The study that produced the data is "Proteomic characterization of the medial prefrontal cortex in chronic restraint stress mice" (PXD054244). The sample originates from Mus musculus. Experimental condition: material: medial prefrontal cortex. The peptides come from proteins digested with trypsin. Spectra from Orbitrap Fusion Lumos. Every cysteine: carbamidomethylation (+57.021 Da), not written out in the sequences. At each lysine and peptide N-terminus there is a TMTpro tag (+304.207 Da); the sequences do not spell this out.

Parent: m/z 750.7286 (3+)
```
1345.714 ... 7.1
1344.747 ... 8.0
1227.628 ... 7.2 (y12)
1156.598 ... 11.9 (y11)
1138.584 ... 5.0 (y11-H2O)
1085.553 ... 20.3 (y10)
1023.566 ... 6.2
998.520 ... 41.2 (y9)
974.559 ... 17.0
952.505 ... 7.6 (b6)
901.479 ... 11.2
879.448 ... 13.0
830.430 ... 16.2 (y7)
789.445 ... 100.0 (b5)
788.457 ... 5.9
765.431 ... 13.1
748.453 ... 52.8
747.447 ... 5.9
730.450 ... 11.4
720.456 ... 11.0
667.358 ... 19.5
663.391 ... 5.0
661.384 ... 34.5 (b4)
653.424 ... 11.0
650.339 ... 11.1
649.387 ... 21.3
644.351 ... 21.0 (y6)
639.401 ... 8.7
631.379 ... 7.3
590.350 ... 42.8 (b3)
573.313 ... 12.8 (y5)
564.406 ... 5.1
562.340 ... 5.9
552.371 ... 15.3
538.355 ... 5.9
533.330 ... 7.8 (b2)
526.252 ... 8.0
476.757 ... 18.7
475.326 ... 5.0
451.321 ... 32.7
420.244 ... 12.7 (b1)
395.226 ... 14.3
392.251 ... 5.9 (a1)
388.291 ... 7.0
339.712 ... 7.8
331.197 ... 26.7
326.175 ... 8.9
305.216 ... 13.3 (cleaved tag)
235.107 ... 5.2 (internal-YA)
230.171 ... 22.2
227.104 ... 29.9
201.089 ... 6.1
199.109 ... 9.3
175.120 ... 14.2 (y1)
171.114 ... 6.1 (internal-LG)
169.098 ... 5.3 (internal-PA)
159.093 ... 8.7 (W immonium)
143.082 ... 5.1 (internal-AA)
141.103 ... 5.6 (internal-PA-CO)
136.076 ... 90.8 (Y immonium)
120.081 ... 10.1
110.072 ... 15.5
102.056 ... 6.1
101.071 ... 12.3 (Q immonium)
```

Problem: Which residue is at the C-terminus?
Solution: That is arginine (R).

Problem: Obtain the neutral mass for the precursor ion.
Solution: 2249.164 Da, from (m/z − 1.00728) × 3.

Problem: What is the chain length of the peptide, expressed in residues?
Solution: The peptide has 19 residues.

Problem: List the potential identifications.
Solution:
1) DLGAQYAAASPAWAAAQQR	0.99